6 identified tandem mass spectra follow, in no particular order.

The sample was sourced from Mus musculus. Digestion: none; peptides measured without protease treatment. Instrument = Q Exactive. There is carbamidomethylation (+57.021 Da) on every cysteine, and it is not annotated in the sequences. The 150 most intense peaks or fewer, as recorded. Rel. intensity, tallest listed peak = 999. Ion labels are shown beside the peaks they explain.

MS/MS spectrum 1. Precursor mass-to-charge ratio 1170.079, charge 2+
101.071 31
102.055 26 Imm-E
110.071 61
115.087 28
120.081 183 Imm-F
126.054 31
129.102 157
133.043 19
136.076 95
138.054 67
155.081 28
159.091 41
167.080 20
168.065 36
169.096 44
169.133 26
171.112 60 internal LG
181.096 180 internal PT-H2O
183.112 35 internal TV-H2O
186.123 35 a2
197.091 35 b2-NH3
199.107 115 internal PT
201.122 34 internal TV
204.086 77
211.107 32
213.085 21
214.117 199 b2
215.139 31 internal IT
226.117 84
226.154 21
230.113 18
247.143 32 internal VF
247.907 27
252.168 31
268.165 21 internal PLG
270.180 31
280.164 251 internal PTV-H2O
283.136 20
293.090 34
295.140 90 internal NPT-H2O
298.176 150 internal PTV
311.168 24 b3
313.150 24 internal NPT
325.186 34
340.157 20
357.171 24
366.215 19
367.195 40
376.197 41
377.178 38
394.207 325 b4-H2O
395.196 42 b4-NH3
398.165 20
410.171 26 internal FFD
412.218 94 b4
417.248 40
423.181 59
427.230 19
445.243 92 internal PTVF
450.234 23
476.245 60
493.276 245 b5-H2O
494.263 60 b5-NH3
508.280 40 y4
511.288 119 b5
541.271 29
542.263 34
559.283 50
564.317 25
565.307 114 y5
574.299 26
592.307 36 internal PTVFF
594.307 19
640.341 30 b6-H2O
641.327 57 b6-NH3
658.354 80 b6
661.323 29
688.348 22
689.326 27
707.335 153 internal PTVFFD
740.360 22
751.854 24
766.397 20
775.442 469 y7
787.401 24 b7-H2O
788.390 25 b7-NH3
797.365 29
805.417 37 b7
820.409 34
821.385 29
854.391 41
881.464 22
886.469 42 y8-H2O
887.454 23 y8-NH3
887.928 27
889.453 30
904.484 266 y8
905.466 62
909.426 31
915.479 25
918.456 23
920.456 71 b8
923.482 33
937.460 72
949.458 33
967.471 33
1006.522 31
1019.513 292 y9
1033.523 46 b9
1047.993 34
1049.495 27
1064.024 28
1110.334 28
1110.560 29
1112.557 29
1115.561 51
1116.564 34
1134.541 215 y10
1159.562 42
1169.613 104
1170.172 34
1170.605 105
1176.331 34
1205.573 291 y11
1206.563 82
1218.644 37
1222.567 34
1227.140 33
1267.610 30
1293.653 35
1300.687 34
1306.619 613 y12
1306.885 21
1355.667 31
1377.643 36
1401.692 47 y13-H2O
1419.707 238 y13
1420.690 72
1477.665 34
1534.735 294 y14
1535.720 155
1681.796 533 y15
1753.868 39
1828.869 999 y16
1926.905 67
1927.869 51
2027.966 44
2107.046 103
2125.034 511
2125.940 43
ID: VNPTVFFDITADDEPLGRVSF
Confidence: 99%
Other possibilities: none
Modified residues: none
Molecular formula: C107H159N25O34
Bonds covered: 15 of 20
Source protein: Peptidyl-prolyl cis-trans isomerase A (Ppia, P17742)
Species: Mus musculus
Observed mass: 2338.143 Da

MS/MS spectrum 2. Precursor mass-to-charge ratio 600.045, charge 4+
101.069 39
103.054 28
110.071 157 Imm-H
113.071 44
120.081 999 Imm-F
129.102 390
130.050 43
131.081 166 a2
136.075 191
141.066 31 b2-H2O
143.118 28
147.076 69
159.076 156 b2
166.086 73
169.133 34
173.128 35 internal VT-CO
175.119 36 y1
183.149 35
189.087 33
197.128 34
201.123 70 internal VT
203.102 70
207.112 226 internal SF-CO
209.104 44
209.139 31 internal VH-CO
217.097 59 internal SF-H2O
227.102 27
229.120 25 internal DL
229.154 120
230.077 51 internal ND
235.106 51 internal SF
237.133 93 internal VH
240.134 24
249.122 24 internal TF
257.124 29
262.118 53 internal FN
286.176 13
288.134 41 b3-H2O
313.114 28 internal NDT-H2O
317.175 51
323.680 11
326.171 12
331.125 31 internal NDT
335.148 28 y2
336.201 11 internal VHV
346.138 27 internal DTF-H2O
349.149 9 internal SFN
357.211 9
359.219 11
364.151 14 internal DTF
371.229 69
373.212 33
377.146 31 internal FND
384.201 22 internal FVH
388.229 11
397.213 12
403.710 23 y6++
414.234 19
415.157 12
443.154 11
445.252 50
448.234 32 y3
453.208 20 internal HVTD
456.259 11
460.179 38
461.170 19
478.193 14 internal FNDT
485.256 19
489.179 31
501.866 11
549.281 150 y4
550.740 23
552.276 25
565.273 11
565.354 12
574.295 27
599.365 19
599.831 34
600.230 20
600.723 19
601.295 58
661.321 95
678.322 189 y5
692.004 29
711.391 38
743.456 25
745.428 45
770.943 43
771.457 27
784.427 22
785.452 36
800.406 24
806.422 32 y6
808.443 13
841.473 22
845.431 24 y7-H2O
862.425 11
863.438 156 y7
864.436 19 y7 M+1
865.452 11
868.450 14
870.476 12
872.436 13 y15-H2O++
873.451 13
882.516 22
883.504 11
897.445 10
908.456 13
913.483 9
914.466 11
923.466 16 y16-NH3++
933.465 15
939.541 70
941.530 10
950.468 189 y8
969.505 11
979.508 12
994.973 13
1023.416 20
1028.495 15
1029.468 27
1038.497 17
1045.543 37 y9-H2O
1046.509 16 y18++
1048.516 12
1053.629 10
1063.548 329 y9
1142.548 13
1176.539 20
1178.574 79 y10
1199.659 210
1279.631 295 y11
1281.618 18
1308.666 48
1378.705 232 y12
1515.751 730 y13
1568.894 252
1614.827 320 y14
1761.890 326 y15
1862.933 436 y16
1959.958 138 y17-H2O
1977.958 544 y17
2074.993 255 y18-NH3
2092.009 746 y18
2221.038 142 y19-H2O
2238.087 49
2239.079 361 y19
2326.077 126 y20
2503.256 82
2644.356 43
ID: ASFNDTFVHVTDLSGKETICR
Confidence: 99%
Other possibilities: none
Modified residues: only the fixed ones
Molecular formula: C103H161N29O35S
Bonds covered: 20 of 20
Source protein: Small ribosomal subunit protein uS11 (Rps14, P62264)
Species: Mus musculus
Observed mass: 2396.151 Da

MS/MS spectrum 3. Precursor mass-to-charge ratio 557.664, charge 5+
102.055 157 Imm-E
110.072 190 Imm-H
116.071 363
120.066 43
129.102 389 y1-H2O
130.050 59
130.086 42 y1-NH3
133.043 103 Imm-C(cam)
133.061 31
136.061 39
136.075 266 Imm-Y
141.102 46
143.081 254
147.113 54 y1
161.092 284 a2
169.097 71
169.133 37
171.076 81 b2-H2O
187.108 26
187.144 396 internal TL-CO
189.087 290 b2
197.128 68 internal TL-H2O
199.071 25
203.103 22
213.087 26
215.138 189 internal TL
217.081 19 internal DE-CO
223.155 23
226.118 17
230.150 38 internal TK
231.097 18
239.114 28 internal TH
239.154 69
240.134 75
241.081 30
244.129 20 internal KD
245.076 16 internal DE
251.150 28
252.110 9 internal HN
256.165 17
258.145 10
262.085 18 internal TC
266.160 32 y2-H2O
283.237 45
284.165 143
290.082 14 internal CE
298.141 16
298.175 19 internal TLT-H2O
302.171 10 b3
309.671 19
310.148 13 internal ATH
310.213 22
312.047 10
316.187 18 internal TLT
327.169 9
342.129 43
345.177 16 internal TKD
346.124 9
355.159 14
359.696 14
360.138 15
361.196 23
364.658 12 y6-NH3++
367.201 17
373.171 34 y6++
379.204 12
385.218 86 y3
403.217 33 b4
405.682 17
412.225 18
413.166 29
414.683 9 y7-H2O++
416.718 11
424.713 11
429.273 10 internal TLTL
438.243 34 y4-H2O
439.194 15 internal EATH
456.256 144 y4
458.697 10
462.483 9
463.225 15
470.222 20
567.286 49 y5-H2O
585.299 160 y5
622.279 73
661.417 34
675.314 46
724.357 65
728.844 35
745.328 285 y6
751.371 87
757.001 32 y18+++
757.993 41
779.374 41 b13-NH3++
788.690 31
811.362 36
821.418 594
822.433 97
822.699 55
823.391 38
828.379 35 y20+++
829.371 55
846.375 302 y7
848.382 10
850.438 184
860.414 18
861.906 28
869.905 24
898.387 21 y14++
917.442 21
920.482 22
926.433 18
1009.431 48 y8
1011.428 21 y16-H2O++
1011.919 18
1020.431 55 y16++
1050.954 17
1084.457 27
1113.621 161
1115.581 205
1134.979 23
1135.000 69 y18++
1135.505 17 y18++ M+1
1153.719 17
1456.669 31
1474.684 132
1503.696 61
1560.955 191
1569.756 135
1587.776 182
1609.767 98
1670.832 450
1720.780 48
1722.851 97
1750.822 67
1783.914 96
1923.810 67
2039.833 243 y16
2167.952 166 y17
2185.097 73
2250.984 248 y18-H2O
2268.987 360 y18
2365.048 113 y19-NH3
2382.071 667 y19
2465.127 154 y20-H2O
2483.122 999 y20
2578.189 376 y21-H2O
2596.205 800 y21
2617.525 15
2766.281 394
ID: STLTLTKDEYERHNSYTCEATHK
Confidence: 99%
Other possibilities: none
Modified residues: only the fixed ones
Molecular formula: C117H182N34O43S
Bonds covered: 14 of 22
Observed mass: 2783.284 Da

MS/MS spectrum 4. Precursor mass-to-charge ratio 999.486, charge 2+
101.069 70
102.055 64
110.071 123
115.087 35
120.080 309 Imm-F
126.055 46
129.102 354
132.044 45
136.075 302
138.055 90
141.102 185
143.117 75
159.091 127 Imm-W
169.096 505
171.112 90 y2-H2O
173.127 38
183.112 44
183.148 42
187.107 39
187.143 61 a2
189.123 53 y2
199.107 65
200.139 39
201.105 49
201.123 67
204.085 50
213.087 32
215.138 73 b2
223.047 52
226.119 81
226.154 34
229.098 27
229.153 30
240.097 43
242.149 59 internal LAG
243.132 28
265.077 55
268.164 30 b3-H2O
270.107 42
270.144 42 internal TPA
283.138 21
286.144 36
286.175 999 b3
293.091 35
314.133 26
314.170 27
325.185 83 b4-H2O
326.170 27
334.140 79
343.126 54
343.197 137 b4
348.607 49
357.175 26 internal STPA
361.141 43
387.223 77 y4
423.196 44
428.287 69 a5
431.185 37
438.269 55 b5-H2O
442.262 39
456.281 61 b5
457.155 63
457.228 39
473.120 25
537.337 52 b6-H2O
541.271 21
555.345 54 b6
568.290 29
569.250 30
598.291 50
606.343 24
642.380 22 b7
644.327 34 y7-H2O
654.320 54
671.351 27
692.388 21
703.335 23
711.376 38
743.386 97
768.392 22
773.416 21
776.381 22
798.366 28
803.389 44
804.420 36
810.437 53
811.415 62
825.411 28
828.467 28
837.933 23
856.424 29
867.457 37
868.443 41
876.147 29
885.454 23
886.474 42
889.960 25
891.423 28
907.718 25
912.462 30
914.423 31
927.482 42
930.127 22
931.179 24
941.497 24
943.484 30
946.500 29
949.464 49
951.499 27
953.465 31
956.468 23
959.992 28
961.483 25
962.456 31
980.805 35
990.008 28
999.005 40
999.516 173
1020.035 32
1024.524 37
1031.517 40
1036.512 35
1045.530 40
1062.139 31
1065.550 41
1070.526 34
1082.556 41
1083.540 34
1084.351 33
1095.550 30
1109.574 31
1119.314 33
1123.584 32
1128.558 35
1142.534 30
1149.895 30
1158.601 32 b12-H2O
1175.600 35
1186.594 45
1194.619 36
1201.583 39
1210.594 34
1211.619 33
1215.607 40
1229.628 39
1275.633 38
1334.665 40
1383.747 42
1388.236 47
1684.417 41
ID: TLAGIVSWGSGFCSTSTPAV
Confidence: 90%
Other possibilities: none
Modified residues: only the fixed ones
Molecular formula: C88H136N22O29S
Bonds covered: 8 of 19
Source protein: Chymotrypsinogen B (Ctrb1, Q9CR35)
Species: Mus musculus
Observed mass: 1996.957 Da

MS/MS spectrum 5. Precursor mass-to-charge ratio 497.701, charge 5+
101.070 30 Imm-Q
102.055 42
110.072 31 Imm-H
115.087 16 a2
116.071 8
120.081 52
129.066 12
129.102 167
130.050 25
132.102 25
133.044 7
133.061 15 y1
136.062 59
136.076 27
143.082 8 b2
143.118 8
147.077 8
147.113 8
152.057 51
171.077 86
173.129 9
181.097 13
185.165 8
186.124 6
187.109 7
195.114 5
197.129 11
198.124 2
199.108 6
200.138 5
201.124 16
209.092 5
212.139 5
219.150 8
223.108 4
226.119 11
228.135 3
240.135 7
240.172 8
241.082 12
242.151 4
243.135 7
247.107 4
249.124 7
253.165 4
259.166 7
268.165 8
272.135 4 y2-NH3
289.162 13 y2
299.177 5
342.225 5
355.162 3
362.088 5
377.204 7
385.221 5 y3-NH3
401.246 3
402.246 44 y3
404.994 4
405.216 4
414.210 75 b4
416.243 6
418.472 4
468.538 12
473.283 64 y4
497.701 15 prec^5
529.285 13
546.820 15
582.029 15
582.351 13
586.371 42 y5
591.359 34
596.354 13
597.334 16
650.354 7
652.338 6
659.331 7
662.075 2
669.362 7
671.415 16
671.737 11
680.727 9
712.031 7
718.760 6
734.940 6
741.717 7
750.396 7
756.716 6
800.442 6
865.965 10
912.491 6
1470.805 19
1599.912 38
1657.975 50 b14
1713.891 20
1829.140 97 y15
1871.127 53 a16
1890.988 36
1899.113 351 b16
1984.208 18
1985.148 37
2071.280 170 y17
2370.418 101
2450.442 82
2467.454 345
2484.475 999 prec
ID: AARDNKKTRIIPRHLQLAIRN
Confidence: 90%
Other possibilities: none
Modified residues: none
Molecular formula: C107H190N40O28
Bonds covered: 9 of 20
Observed mass: 2483.469 Da

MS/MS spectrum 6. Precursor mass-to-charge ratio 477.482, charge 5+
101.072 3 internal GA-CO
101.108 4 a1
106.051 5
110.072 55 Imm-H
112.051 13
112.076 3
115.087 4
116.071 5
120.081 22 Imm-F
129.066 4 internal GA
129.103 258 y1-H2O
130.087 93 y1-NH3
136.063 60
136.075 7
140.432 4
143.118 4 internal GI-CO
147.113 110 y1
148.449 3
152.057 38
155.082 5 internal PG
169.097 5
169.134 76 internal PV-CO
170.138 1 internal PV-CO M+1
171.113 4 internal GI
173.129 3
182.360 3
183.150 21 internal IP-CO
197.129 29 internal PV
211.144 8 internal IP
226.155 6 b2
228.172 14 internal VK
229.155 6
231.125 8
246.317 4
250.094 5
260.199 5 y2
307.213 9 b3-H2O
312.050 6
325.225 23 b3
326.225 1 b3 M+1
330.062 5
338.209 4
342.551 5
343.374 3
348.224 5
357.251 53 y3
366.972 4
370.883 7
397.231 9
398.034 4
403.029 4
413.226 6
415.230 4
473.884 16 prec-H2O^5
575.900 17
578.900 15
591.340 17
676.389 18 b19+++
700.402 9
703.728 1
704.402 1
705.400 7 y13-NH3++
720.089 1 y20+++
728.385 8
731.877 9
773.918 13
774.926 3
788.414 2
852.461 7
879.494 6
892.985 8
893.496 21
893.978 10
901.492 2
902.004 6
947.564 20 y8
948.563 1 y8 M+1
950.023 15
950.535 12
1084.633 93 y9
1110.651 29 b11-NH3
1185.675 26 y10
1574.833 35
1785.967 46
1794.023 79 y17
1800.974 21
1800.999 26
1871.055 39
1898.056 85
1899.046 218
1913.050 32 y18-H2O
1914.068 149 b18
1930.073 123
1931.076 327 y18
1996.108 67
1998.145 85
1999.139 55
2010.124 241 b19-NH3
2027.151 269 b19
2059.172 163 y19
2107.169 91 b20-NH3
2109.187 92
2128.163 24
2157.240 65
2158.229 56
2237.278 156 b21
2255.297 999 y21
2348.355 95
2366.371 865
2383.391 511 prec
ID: KPVKHGRPGIGATHSSRFIPLK
Confidence: 90%
Other possibilities: none
Modified residues: none
Molecular formula: C108H179N35O26
Bonds covered: 12 of 21
Source protein: Small ribosomal subunit protein uS19 (Rps15, P62843)
Species: Mus musculus
Observed mass: 2382.374 Da